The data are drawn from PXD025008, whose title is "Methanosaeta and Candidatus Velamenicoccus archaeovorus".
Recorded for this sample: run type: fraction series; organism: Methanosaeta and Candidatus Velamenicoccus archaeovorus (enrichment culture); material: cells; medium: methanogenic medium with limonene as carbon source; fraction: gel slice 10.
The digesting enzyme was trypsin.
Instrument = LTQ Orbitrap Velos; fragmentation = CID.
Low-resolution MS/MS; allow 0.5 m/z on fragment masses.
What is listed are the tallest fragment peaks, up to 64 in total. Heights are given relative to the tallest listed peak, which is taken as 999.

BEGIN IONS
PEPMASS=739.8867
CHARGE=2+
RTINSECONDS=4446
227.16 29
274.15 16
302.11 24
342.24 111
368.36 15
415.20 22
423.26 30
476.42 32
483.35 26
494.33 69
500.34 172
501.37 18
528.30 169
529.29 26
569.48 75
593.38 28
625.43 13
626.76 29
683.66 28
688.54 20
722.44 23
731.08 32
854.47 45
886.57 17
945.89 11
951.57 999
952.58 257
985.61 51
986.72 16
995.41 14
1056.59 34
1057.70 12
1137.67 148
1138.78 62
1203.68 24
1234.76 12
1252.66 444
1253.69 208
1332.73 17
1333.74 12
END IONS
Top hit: LIDWPNFVAFEK
Posterior probability: 99%
Also possible: none
PTMs: none
Elemental formula: C73H103N15O18
Backbone bonds with an ion: 10 of 11
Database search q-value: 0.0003
Neutral mass: 1477.759 Da
What each peak is:
423.26 y3
494.33 y4
593.38 y5
854.47 y7
951.57 y8
1137.67 y9
569.48 y9 2+
1252.66 y10
626.76 y10 2+
683.66 y11 2+
227.16 b2
342.24 b3
528.30 b4
625.43 b5
886.57 b7
985.61 b8
1056.59 b9
1203.68 b10
1332.73 b11
500.34 a4
731.08 precursor-H2O 2+
529.29 b4 isotope
952.58 y8 isotope
986.72 b8 isotope
1057.70 b9 isotope
1138.78 y9 isotope
1253.69 y10 isotope
1333.74 b11 isotope